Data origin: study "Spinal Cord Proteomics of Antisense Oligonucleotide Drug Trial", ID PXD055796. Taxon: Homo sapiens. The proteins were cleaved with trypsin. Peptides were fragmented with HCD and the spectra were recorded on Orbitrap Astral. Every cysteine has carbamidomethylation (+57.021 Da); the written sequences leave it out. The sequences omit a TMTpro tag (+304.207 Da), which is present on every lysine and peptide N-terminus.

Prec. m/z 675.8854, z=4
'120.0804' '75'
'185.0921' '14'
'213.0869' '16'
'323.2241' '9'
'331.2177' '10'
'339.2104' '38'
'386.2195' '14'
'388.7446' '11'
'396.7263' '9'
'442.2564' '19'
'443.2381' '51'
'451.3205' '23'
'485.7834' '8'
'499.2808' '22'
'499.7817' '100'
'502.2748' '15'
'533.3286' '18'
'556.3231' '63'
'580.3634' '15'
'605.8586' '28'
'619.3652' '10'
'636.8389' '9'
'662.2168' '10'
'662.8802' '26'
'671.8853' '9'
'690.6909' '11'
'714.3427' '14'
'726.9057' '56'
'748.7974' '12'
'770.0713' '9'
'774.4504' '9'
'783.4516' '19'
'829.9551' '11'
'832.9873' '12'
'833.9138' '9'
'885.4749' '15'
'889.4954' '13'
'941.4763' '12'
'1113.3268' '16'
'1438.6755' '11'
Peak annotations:
- 120.0804: immonium F
- 185.0921: PD-CO internal
- 213.0869: PD internal
- 339.2104: y3^2
- 386.2195: b4^2
- 396.7263: y4^2
- 443.2381: b5^2
- 451.3205: y1
- 499.7817: b6^2
- 533.3286: b2
- 556.3231: b7^2
- 580.3634: y2
- 605.8586: b8^2
- 662.8802: b9^2
- 726.9057: b10^2
- 774.4504: b11-H2O^2
- 783.4516: b11^2
- 832.9873: b12^2
- 885.4749: b5
- 889.4954: y5
Match: IDTHNIIVNQLVFPDPEK (prob. 0.99)
Molecular formula: C111[13C]14H200N26[15N]4O35
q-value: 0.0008
Species: Homo sapiens
Precursor neutral mass: 2699.512 Da